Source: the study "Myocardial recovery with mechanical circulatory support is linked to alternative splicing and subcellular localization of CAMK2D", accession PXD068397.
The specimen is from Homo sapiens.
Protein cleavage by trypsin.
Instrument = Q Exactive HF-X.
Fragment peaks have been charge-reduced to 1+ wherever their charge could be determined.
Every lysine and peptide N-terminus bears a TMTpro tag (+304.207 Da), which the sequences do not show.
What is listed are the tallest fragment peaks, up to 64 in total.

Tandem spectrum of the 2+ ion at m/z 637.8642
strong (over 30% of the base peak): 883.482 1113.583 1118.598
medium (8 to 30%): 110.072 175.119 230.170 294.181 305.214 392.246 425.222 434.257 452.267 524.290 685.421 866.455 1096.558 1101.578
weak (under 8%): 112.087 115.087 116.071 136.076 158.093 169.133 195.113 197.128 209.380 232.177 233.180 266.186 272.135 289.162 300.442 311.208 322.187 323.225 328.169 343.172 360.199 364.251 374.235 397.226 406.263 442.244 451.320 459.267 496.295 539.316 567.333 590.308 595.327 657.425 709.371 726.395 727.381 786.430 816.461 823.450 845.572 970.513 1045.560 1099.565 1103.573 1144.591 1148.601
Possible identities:
1. SPPVMVAGGR (high, 99%)
Precursor mass error: +0.1 ppm | Bond coverage: 7 of 9 | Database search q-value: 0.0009 | From protein: Flotillin-1 (FLOT1, O75955) | Taxon: Homo sapiens | Observed mass: 1273.714 Da
Annotation: 112.087 imm(R-NH3); 158.093 y1-NH3; 175.119 y1; 272.135 y3-NH3; 289.162 y3; 294.181 internal-PPV; 305.214 tag ion; 328.169 internal-PVM; 343.172 y4-NH3; 360.199 y4; 364.251 a1; 392.246 b1; 425.222 internal-PPVM; 442.244 y9 2+; 459.267 y5; 524.290 internal-PPVMV; 590.308 y6; 595.327 internal-PPVMVA; 657.425 a4; 685.421 b4; 786.430 y8; 816.461 b5; 866.455 y9-NH3; 883.482 y9